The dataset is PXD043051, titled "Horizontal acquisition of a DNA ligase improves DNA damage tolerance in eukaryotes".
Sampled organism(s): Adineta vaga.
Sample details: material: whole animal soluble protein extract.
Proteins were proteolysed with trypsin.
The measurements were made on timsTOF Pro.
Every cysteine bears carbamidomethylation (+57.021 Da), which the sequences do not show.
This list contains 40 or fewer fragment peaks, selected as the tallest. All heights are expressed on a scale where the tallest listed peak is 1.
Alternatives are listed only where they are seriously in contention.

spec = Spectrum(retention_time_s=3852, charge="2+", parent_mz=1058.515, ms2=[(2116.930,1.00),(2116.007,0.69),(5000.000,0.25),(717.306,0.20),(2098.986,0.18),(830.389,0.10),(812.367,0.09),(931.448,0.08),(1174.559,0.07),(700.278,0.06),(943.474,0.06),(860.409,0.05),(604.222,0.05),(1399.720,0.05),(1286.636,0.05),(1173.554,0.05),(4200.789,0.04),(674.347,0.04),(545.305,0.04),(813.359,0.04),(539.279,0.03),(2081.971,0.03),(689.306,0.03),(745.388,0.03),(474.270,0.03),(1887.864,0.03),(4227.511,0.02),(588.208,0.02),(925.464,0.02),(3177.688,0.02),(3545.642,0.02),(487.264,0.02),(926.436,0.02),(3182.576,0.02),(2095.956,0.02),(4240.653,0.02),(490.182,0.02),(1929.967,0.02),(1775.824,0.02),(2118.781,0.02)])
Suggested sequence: ADTDSNIILNQADAEAEAVR, confident, 99%
Elemental formula: C86H142N26O36
Calculated mass: 2115.0080 Da
Intensity explained: 49%
Cleavages seen: 12 of 19
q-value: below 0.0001
Measured neutral mass: 2115.015 Da
Annotation:
- y4, 474.270
- b5, 490.182
- y5, 545.305
- b6, 604.222
- y6, 674.347
- a7, 689.306
- b7-NH3, 700.278
- b7, 717.306
- y7, 745.388
- b8-NH3, 813.359
- b8, 830.389
- y8, 860.409
- b9-H2O, 925.464
- y9, 931.448
- b9, 943.474
- y11, 1173.554
- y11 iso1, 1174.559
- y12, 1286.636
- y13, 1399.720
- y18, 1929.967
- precursor, 2116.007